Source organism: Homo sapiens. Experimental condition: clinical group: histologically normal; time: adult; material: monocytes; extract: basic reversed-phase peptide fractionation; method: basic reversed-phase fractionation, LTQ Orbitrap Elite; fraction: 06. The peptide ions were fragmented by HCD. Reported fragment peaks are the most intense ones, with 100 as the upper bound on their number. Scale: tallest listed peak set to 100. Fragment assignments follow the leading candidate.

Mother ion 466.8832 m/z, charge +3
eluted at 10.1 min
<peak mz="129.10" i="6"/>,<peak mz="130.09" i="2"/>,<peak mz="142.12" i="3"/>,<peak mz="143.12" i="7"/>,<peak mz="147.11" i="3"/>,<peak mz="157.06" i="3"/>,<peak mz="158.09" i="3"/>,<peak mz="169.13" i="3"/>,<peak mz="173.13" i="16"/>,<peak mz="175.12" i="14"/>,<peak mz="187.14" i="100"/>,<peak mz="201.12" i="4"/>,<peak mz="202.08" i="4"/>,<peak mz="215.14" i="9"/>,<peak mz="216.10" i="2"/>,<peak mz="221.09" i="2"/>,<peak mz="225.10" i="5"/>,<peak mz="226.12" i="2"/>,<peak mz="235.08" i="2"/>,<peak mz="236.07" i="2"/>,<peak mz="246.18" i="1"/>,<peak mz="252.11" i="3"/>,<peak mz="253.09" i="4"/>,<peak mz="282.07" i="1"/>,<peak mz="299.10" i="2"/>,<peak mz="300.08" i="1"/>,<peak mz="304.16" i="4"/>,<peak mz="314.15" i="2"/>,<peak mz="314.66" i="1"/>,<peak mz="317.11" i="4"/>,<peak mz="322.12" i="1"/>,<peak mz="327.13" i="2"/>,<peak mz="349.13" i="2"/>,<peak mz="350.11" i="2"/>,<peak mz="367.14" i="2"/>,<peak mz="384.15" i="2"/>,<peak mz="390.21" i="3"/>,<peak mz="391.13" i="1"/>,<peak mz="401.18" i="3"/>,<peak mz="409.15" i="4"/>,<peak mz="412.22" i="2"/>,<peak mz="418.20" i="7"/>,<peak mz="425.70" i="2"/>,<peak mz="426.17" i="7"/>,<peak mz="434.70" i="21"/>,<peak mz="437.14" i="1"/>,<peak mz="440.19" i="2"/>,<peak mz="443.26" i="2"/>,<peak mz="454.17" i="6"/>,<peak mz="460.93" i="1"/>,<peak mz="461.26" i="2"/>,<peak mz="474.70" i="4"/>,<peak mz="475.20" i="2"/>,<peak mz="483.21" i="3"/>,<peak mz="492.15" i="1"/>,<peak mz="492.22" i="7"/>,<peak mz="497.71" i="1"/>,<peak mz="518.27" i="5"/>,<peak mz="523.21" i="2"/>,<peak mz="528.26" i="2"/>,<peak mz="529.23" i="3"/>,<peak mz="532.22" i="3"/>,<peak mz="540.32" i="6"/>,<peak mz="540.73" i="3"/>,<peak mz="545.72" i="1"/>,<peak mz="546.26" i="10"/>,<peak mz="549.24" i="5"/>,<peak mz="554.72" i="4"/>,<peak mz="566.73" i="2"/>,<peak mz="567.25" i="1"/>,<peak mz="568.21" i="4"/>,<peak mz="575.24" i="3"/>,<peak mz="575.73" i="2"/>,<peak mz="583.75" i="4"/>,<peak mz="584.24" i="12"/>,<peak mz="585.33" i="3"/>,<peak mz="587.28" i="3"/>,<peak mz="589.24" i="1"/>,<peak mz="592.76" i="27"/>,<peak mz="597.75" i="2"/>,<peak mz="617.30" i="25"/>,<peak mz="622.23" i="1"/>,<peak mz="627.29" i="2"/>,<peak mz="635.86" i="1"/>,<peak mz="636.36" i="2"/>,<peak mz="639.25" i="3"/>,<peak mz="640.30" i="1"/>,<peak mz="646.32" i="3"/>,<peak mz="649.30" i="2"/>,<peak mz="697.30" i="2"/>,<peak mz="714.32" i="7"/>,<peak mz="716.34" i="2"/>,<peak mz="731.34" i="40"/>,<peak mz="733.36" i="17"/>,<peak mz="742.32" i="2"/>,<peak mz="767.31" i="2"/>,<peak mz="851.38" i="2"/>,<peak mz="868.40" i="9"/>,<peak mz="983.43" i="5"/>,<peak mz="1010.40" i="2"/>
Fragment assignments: 158.09 y1-NH3+ | 173.13 int. LS-CO | 175.12 y1+ | 187.14 a2+ | 201.12 int. LS | 202.08 int. SN | 215.14 b2+ | 225.10 int. DH-CO | 252.11 int. HN | 253.09 int. DH | 299.10 int. SND-H2O | 304.16 y2+ | 314.15 int. NAQ | 317.11 int. SND | 367.14 int. NDH | 401.18 y3-NH3+ | 418.20 y3+ | 425.70 y7-H2O++ | 434.70 y7++ | 454.17 int. SNDH | 483.21 y8-H2O++ | 492.22 y8++ | 528.26 y4-H2O+ | 529.23 y4-NH3+ | 540.73 y9-NH3++ | 546.26 y4+ | 549.24 y9++ | 583.75 y10-H2O++ | 584.24 y10-NH3++ | 592.76 y10++ | 617.30 y5+ | 640.30 y11-H2O++ | 649.30 y11++ | 714.32 y6-NH3+ | 731.34 y6+ | 851.38 y7-NH3+ | 868.40 y7+ | 983.43 y8+
Top hit: TLSNDHNAQNER 0.99
Modified residues: none
Precursor mass error: -0.4 ppm
Intensity explained: 70%
Bond coverage: 11 of 11
Source protein: [Pyruvate dehydrogenase [acetyl-transferring]]-phosphatase 1, mitochondrial (PDP1, Q9P0J1)
Organism: Homo sapiens